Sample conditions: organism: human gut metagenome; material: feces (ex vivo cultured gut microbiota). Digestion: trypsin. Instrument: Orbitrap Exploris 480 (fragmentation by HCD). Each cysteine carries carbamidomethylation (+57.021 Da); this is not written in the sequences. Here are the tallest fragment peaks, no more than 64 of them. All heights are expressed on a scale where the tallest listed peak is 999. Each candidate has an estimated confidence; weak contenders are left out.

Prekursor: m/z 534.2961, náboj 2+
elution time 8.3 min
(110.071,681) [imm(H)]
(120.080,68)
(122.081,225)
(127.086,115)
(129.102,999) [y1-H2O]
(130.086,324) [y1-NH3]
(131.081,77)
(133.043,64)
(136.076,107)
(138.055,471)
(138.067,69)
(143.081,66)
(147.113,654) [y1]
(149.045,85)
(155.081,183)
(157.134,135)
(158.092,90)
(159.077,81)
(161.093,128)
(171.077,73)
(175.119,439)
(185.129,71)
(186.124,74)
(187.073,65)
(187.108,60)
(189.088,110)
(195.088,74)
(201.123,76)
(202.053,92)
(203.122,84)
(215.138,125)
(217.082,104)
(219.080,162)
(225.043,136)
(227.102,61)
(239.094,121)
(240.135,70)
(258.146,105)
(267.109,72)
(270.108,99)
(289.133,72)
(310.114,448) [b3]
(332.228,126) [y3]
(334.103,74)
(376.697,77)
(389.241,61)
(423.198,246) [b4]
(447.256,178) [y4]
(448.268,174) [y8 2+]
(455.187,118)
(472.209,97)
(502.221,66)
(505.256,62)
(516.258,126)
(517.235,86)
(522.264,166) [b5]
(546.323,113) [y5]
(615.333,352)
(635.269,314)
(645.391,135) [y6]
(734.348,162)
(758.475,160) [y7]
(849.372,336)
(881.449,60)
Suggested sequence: DGHLVVN[Deamidated]GKK
How sure: 0.99
Monoisotopic mass: 1066.5771 Da
Precursor mass error: +0.5 ppm
Bond coverage: 7 of 9
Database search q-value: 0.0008
Precursor neutral mass: 1066.578 Da